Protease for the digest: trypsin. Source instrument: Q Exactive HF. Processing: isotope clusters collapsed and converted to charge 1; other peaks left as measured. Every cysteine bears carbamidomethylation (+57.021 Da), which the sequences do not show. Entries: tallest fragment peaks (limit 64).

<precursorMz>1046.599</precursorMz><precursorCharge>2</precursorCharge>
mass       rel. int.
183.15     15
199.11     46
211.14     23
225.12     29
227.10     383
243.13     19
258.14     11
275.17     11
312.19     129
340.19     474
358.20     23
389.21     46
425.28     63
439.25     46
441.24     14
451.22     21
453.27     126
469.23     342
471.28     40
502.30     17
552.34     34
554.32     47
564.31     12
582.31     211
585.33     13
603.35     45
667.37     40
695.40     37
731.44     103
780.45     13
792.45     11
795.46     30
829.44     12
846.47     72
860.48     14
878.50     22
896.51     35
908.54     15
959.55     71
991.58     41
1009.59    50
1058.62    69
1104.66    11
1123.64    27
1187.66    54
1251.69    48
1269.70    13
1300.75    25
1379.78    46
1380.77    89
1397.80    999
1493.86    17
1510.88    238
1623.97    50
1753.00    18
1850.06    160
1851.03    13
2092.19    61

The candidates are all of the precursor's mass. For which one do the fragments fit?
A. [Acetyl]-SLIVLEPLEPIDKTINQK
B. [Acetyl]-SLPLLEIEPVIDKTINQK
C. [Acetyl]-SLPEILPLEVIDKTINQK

Best fit: C
Matched ions (b and y): 9 for A, 15 for B and 21 for C.

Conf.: 99%
Explained peaks:
y12: 1397.80
b3: 340.19
int. PE: 227.10
b4: 469.23
y13: 1510.88
b5: 582.31
y16: 1850.06
a3: 312.19
int. LPEI: 453.27
y6: 731.44
y12-NH3: 1380.77
y7: 846.47
y8: 959.55
y9: 1058.62
precursor: 2092.19
y10: 1187.66
y14: 1623.97
a5: 554.32
y3: 389.21
int. PLEV: 439.25
int. PE-CO: 199.11
y12-H2O: 1379.78
y5: 603.35
int. PLEVID: 667.37
b6: 695.40
int. PLEVI: 552.34
b2-H2O: 225.12
y11: 1300.75
int. LP: 211.14
b4-H2O: 451.22
b2: 243.13
y15: 1753.00
y4: 502.30
y13-NH3: 1493.86
int. LP-CO: 183.15
a4: 441.24
b5-H2O: 564.31
y7-NH3: 829.44
y2-NH3: 258.14
y2: 275.17
b7: 792.45